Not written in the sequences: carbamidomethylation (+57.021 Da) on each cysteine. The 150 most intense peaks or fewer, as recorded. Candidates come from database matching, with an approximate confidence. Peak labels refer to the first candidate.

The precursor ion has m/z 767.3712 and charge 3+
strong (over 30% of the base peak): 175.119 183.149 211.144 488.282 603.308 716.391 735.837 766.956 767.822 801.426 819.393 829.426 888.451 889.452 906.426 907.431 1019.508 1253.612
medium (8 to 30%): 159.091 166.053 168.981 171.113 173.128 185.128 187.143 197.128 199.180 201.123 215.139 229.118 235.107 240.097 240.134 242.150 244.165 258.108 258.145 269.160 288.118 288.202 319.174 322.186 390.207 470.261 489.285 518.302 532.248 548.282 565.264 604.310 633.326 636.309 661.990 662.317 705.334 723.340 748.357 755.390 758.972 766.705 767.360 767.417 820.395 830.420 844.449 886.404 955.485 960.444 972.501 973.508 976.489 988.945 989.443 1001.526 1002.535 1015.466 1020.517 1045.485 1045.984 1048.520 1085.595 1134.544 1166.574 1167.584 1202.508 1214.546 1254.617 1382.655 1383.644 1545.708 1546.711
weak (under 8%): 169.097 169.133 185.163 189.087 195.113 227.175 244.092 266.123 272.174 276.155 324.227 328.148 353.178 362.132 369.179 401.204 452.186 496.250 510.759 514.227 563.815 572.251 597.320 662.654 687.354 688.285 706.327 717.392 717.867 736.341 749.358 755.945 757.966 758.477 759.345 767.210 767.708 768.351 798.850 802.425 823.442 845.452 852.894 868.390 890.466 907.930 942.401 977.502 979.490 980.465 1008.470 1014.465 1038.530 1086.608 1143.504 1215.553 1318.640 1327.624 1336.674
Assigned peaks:
mz,ion
175.119,y1 +R
319.174,y3 +SG
390.207,y4 +A
518.302,y5 +K
633.326,y6 +D
748.357,y7 +D
819.393,y8 +A
906.426,y9 +S
1019.508,y10 +L
1166.574,y11 +F
1253.612,y12 +S
1382.655,y13 +E
1545.708,y14 +Y
960.444,y18++
988.945,y19++ +G
1045.485,y20++ +I
211.144,b2 +PL
324.227,b3 +I
597.320,b6 +GSE
755.390,b8 +SA
1134.544,b11 +YES
183.149,a2
240.134,internal-IGS-H2O
258.145,internal-IGS
288.118,internal-ESA
749.358,y7 iso1
820.395,y8 iso1
907.431,y9 iso1
989.443,y19++ iso1
1020.517,y10 iso1
1045.984,y20++ iso1
1167.584,y11 iso1
1254.617,y12 iso1
1546.711,y14 iso1
Putative peptide: PLIGSESAYESFLSADDKASGR - firm
Mods: none; Elemental formula: C99H154N26O37; Calculated monoisotopic mass: 2299.0968 Da; Explained intensity: 37%; Measured neutral mass: 2299.092 Da; Cleavage: one end was not made by the enzyme; Order taken from the database: P1-L2, S5-E6, S7-A8, S20-G21

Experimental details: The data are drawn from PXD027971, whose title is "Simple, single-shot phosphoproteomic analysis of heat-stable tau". Species listed for the study: Macaca mulatta and Rattus norvegicus. Conditions of this sample: material: dorsolateral prefrontal cortex; time: 28.6 years of age; age group: aged; extract: heat-stable fraction, total lysate (unenriched). Digest: trypsin. Instrument used: Q Exactive.